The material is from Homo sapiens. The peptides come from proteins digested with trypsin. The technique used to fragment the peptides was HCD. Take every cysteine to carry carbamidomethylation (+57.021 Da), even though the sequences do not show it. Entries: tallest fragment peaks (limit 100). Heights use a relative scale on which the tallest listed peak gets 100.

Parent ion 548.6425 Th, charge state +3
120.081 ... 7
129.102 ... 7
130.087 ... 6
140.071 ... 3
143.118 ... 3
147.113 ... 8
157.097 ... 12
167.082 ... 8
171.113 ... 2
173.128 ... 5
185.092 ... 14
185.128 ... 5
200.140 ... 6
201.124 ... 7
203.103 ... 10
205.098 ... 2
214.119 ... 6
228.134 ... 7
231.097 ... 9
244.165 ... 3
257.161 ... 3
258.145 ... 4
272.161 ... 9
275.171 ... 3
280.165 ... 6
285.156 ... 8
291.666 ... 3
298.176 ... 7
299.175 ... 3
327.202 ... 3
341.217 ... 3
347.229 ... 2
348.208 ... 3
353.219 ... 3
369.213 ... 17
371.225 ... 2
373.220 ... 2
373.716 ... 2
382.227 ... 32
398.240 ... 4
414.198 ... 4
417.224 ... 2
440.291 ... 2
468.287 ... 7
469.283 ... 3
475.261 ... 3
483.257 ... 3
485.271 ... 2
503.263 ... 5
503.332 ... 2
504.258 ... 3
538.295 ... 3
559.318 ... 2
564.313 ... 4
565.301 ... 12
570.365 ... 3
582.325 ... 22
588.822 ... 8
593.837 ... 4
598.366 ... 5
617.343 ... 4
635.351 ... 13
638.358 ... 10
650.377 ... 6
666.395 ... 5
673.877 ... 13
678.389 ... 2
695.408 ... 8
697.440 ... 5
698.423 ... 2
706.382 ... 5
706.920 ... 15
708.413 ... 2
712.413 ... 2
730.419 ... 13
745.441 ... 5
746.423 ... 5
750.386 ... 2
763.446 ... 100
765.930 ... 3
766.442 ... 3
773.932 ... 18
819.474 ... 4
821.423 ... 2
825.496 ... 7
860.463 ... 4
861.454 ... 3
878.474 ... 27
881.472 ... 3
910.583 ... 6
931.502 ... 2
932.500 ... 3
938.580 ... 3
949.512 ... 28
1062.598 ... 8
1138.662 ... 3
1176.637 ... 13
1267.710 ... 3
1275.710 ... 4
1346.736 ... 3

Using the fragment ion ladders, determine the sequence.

The precursor's neutral mass is 1642.906 Da, given m/z 548.6425 and charge 3+.

Beginning at water plus a proton (19.018), read the y ions from the C-terminus:
y1 147.113: +128.095 = K
y3 347.229: +200.116 = maybe L/I + S, or T + V; order not shown
y4 503.332: +156.103 = R
y5 666.395: +163.063 = Y
y6 763.446: +97.051 = P
y7 878.474: +115.028 = D
y8 949.512: +71.038 = A
y9 1062.598: +113.086 = L/I
y10 1176.637: +114.039 = N
y11 1275.710: +99.073 = V
y12 1346.736: +71.026 = A
End of the y ladder to MH+: 297.18 = a gap of unknown composition

We read the b series from the N-terminus, starting from a proton (1.007):
b2 185.092: +184.085 = maybe P + S; order not shown
b3 298.176: +113.084 = L/I
b4 369.213: +71.037 = A
b5 468.287: +99.074 = V
b6 582.325: +114.038 = N
b7 695.408: +113.083 = L/I
b8 766.442: +71.034 = A
b9 881.472: +115.030 = D

Result: (184.085 Da)LAVNLADPYR(200.116 Da)K, incomplete where a mass is shown. L = Leu or Ile.

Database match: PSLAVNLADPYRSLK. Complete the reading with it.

- PS: calculated 184.085, observed 184.085
- SL: calculated 200.116, observed 200.116
Total: 1642.904 Da calculated, 1642.906 Da from the precursor.

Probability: 99%
Interpreted peaks: y1-H2O 129.102, y1-NH3 130.087, int(AV-CO) 143.118, y1 147.113, a2 157.097, b2-H2O 167.082, int(AV) 171.113, int(SL-CO) 173.128, b2 185.092, int(LA) 185.128, int(NL-CO) 200.140, int(SL) 201.124, int(VN) 214.119, int(NL) 228.134, int(SLA) 272.161, b3-H2O 280.165, int(AVN) 285.156, b3 298.176, int(VNL) 327.202, a4 341.217, y3 347.229, b4 369.213, y6-H2O++ 373.220, y6-NH3++ 373.716, y6++ 382.227, int(LAVN) 398.240, int(NLAD) 414.198, int(PYR) 417.224, b5 468.287, y8++ 475.261, y4 503.332, int(PYRS) 504.258, b6-H2O 564.313, b6-NH3 565.301, b6 582.325, y10++ 588.822, int(PYRSL) 617.343, y11++ 638.358, y5 666.395, y12++ 673.877, b7-NH3 678.389, b7 695.408, y13++ 730.419, y6-H2O 745.441, y6-NH3 746.423, y6 763.446, b8 766.442, y14++ 773.932, y7-H2O 860.463, y7-NH3 861.454, y7 878.474, b9 881.472, y8-H2O 931.502, y8-H2O 13C 932.500, y8 949.512, y9 1062.598, y10 1176.637, y11 1275.710, y12 1346.736